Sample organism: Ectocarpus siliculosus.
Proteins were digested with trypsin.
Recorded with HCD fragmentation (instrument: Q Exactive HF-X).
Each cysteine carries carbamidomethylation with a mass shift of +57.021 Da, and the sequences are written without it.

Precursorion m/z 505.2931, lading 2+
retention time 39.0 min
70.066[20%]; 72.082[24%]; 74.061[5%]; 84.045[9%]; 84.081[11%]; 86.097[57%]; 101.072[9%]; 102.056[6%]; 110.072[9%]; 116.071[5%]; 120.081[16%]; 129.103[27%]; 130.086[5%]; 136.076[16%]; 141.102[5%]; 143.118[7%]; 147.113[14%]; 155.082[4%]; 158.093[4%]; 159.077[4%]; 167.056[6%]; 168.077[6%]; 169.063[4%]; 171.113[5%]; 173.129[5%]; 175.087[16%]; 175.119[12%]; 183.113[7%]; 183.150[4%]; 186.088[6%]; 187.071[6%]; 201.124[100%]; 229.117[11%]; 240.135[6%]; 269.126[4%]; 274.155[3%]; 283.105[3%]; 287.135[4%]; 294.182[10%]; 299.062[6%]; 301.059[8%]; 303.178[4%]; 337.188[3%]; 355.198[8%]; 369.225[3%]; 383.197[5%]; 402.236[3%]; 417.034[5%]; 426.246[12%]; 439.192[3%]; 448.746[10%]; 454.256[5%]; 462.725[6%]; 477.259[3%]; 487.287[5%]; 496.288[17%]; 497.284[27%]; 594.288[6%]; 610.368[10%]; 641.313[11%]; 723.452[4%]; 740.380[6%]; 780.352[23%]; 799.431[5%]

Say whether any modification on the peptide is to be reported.
Negative.

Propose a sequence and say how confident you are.
QGTLIAGPPR
Conf.: confident

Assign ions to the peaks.
imm. P at 70.066 | imm. T at 74.061 | imm. Q-NH3 at 84.045 | imm. L/I at 86.097 | a1 at 101.072 | a2 at 158.093 | b2-H2O at 168.077 | b2-NH3 at 169.063 | y1 at 175.119 | b2 at 186.088 | b3-H2O at 269.126 | b3 at 287.135 | y3 at 369.225 | b4-NH3 at 383.197 | y4 at 426.246 | p-H2O^2+ at 496.288 | y5 at 497.284 | y6 at 610.368 | y7 at 723.452

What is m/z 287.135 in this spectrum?
The peak at m/z 287.135 comes from b3, that is, the first 3 residues (QGT), charge 1+.

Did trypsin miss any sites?
None.